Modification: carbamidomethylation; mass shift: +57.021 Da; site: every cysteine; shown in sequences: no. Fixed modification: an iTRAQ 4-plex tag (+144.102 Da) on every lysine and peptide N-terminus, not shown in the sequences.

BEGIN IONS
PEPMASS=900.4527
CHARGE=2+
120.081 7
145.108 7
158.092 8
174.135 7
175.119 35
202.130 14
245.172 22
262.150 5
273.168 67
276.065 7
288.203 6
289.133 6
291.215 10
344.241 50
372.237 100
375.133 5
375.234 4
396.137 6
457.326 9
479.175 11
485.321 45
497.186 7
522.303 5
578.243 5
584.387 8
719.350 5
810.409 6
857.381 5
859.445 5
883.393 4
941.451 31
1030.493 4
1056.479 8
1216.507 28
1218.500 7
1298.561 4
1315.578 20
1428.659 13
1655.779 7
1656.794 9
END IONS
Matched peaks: 175.119 y(1) | 262.150 y(2) | 375.234 y(3) | 522.303 y(4) | 810.409 y(7) | 941.451 y(8) | 1056.479 y(9) | 1216.507 y(10) | 1315.578 y(11) | 1428.659 y(12) | 202.130 b(1) | 273.168 b(2) | 372.237 b(3) | 485.321 b(4) | 584.387 b(5) | 859.445 b(7) | 158.092 y(1)-17 | 1298.561 y(11)-17 | 174.135 a(1) | 245.172 a(2) | 344.241 a(3) | 457.326 a(4) | 276.065 int. CD | 375.133 int. VCD | 120.081 Imm-F | 145.108 tag ion
Peptide: GAVLVCDMSSNFLSR
P(correct): 99%
Other candidates: none
Elemental formula: C73[13C]3H126N21[15N]O24S2 | Bond coverage: 12 of 14 | Taxon: Mus musculus | Neutral mass: 1798.891 Da | Order not shown by the fragments: S9-N11

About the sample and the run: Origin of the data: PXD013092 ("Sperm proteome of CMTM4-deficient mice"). Sample: Mus musculus. Sample conditions: material: sperm; itraq mix: Cmtm4 knockout and wild type. The proteins underwent trypsin digestion. The spectra were recorded on Q Exactive.